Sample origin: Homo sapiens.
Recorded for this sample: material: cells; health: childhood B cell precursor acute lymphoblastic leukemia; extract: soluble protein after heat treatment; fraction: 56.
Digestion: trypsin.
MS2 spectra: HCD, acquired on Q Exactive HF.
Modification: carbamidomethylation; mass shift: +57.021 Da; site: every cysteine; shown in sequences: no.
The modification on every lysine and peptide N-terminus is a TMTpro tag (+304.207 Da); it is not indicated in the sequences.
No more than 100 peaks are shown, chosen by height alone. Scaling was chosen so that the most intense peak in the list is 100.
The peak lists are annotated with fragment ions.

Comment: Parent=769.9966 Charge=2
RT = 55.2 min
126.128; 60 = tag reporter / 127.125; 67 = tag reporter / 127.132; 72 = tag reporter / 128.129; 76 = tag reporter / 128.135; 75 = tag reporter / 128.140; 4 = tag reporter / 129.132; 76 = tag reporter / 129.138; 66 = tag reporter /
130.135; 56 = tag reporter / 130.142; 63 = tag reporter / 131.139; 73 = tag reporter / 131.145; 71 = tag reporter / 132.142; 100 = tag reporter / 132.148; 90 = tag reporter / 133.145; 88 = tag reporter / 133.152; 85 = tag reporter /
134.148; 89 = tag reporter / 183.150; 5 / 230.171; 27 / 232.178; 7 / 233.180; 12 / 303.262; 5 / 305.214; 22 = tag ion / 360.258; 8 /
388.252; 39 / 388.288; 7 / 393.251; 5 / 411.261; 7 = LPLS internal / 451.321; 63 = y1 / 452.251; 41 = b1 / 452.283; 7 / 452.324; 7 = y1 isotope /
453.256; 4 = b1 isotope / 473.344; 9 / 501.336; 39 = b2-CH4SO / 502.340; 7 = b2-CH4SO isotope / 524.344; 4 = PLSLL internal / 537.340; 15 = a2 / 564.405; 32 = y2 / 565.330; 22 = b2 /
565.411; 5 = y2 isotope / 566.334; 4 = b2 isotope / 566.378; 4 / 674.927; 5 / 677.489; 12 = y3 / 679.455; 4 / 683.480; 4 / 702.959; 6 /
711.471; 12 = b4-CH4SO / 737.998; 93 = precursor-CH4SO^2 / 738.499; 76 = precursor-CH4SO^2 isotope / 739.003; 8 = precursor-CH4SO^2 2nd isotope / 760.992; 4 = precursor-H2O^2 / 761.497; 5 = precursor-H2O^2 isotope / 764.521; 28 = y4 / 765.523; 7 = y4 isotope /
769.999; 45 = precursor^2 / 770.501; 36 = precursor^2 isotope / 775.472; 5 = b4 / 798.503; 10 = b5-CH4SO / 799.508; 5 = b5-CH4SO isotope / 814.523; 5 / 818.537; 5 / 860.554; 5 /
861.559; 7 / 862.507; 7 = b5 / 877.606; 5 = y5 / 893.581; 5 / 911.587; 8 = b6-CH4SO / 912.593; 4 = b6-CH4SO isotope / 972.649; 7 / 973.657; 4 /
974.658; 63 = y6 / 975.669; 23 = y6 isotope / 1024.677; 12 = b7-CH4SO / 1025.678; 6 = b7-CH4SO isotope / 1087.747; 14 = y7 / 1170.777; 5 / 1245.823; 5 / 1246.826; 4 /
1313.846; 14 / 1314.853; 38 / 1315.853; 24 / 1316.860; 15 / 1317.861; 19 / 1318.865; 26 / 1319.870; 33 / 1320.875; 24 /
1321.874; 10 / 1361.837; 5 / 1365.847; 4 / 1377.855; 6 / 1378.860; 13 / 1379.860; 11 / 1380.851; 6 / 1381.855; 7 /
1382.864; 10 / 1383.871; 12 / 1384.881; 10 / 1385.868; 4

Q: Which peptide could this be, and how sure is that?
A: M(ox)LPLSLLK [confident, 99%]

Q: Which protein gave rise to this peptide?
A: U6 snRNA-associated Sm-like protein LSm4 (LSM4, Q9Y4Z0), residues 1 to 8.

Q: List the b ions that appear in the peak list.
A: b1, b2, b4 and b5.

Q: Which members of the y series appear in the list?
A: y1, y2, y3, y4, y5, y6 and y7.

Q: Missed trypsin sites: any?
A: No site was missed.